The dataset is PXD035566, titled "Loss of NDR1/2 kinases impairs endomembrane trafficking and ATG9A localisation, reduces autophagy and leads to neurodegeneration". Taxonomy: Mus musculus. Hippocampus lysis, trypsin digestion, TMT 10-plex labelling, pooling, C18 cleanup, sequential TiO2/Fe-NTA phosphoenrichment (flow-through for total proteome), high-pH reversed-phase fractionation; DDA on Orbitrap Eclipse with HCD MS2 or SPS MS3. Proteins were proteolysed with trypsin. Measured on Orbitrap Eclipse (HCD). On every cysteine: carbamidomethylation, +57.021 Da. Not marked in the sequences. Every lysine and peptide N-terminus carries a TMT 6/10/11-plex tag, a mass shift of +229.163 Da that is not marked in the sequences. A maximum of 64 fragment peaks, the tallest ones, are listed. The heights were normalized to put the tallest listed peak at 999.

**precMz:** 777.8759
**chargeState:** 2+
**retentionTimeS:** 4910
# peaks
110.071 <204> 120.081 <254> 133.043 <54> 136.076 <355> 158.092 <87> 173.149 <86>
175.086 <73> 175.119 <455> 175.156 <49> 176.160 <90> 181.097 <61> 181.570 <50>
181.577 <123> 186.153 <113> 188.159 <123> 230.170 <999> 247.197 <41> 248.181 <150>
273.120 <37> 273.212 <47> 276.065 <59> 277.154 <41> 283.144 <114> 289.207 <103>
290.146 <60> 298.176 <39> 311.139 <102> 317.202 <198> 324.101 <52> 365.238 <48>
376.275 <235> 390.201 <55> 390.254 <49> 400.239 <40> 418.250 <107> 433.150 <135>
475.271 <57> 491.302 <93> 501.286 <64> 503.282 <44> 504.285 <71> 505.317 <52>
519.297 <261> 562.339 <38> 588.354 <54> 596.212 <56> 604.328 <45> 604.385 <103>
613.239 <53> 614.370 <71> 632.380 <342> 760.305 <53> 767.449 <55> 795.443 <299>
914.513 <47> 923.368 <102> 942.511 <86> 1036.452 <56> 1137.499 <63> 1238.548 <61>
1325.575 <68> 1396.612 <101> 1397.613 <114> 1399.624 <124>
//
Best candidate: STTIYFYCDR (99%)
Modified residues: only the fixed ones; Calculated monoisotopic mass: 1553.7387 Da; Protein: Cation-independent mannose-6-phosphate receptor (Igf2r, Q07113); Protein positions: 1319-1328; Precursor neutral mass: 1553.737 Da; Order not fixed by the main ion series: Y7-C8
Assignments: 175.119 y1; 290.146 y2; 613.239 y4; 760.305 y5; 923.368 y6; 1036.452 y7; 1137.499 y8; 1238.548 y9; 317.202 b1; 418.250 b2; 519.297 b3; 632.380 b4; 795.443 b5; 942.511 b6; 158.092 y1-NH3; 273.120 y2-NH3; 433.150 y3-NH3; 596.212 y4-NH3; 400.239 b2-H2O; 501.286 b3-H2O; 614.370 b4-H2O; 289.207 a1; 390.254 a2; 491.302 a3; 604.385 a4; 767.449 a5; 914.513 a6; 276.065 CD internal; 277.154 IY internal; 283.144 YF-CO internal; 311.139 YF internal; 324.101 YC internal; 120.081 imm. F; 133.043 imm. C(cam); 136.076 imm. Y; 230.170 intact tag